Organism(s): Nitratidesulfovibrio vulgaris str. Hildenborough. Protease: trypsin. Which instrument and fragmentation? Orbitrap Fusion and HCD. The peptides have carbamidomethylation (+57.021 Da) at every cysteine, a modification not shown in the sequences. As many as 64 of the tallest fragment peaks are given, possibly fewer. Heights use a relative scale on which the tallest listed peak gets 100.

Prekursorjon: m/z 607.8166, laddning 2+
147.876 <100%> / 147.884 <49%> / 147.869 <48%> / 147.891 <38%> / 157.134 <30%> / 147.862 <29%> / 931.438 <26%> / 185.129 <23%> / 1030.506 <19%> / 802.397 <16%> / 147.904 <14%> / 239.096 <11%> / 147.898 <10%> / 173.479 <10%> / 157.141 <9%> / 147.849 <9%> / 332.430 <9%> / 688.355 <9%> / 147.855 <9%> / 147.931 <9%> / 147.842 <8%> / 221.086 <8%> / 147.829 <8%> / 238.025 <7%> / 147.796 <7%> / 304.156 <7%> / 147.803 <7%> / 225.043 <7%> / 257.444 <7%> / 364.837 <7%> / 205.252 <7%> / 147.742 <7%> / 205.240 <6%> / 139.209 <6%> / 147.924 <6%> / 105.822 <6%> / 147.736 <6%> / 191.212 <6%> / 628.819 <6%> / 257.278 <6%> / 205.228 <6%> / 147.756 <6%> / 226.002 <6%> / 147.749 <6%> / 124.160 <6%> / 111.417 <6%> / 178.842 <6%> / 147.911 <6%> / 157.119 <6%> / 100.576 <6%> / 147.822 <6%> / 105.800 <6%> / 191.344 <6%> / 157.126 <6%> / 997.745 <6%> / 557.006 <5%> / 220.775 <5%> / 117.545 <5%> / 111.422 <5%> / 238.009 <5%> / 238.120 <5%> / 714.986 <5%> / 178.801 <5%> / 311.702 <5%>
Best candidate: ALVENPDETVK
Confidence: 90%
Elemental formula: C52H87N13O20 | Error: -0.3 ppm | Matched intensity: 16% | Backbone bonds with an ion: 4 of 10 | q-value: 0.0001 | Taxon: Nitratidesulfovibrio vulgaris | Neutral mass: 1213.619 Da
Fragment assignments: 157.134 -> a2, 185.129 -> b2, 688.355 -> y6, 802.397 -> y7, 931.438 -> y8, 1030.506 -> y9